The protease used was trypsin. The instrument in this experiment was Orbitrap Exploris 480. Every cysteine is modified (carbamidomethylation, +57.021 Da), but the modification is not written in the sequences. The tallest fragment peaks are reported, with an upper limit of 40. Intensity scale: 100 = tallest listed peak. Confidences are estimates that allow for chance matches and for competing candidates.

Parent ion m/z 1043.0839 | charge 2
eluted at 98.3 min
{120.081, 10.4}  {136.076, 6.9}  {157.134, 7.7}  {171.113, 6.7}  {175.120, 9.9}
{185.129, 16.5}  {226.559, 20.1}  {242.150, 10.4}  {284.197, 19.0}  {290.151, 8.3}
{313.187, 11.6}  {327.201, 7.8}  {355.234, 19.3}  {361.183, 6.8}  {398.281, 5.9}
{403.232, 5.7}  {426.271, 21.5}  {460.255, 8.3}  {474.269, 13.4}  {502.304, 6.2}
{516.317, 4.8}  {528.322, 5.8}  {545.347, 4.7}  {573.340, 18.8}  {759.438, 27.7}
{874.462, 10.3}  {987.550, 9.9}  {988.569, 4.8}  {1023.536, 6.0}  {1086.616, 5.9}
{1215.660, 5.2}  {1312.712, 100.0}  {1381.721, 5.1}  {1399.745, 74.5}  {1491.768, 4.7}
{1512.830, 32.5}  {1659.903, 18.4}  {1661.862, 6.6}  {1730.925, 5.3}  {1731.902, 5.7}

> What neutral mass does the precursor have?
The neutral mass is 2084.153 Da, from (m/z − 1.00728) × 2.

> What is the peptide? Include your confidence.
  AIVAAFLSPEVIDSGVVLER	0.99

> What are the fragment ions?
120.081 [Imm-F], 157.134 [a2], 171.113 [int(VA)], 175.120 [y1], 185.129 [b2], 242.150 [int(VAA)], 284.197 [b3], 290.151 [int(AAF)], 355.234 [b4], 403.232 [int(AAFL)], 426.271 [b5], 516.317 [y4], 545.347 [a6], 573.340 [b6], 759.438 [y7], 874.462 [y8], 987.550 [y9], 1086.616 [y10], 1215.660 [y11], 1312.712 [y12], 1399.745 [y13], 1512.830 [y14], 1659.903 [y15], 1730.925 [y16]